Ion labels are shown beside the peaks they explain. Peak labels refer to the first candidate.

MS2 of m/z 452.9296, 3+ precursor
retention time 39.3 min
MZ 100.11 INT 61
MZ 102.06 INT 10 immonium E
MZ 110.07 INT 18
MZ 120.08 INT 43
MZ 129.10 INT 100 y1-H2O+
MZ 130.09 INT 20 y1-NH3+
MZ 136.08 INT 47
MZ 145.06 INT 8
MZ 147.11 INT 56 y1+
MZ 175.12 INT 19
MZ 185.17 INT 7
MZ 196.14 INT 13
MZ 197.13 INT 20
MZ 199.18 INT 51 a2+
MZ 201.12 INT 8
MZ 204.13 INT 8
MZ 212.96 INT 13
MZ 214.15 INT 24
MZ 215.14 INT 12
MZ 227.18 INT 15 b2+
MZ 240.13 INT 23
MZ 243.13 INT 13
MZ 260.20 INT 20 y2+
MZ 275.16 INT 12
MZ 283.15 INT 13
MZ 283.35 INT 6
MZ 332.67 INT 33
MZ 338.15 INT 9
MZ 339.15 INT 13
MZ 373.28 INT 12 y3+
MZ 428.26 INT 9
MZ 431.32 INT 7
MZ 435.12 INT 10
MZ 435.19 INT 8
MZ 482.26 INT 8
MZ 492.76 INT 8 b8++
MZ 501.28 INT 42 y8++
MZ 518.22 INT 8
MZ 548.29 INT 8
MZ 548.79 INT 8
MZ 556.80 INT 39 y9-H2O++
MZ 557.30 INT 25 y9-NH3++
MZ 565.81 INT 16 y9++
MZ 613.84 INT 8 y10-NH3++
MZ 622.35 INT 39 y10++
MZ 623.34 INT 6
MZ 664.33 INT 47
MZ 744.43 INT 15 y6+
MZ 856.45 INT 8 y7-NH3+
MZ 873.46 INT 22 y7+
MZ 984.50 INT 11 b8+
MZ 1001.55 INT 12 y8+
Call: ILEKENQELLK
Confidence in the match: 0.99
Close rivals: none close
Mods: none
Monoisotopic mass: 1355.7660 Da
Bonds covered: 8 of 10
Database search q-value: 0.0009
Protein match: Nestin (NES, A0AAA9SDR8)
Location: 593-603
Protein's organism: Bos taurus

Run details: This one is from Bos taurus. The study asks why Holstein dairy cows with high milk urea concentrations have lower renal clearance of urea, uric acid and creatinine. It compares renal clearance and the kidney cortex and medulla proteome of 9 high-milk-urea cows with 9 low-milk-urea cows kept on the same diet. Conditions of this sample: strain: German Holstein; material: kidney cortex and medulla; medium: total mixed ration, 15% crude protein. The peptides result from digestion with trypsin. Source instrument: Q Exactive HF.